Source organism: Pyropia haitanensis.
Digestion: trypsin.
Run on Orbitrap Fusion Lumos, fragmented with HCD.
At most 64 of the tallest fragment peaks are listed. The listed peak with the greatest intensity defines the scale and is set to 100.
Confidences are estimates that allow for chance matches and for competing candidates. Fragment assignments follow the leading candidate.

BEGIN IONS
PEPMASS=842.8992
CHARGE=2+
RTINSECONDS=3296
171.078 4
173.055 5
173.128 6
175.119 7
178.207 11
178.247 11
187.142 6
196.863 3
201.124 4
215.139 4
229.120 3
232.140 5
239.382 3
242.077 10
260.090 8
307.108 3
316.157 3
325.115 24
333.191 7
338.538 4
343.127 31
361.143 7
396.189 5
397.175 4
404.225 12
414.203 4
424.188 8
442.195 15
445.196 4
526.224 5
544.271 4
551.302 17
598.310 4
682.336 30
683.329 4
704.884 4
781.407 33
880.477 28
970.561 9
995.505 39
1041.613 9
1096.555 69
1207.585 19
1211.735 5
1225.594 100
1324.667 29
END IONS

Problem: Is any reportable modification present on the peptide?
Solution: No, none.

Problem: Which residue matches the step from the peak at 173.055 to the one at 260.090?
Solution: The distance between the peaks is 87.035, which fits the residue mass of serine (S), 87.032.

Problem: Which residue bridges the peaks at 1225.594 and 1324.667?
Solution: The peaks are 99.073 apart, matching valine (V) with residue mass 99.068.

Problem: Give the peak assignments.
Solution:
173.06 → b2
173.13 → internal-TV-CO
175.12 → y1
201.12 → internal-TV
229.12 → internal-VE
232.14 → y2
242.08 → b3-H2O
260.09 → b3
316.16 → y3-NH3
333.19 → y3
343.13 → b4-H2O
361.14 → b4
404.23 → y4
442.20 → b5-H2O
445.20 → internal-VETD
551.30 → y5
682.34 → y6
781.41 → y7
880.48 → y8
995.51 → y9
1096.56 → y10
1207.59 → y11-H2O
1225.59 → y11
1324.67 → y12

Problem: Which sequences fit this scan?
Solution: DGSTVETDVVMFATGR - 99%

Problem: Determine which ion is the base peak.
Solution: m/z 1225.594 represents y11, namely the last 11 residues (ETDVVMFATGR), charge 1+.

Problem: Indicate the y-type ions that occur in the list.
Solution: y1, y2, y3, y4, y5, y6, y7, y8, y9, y10, y11 and y12.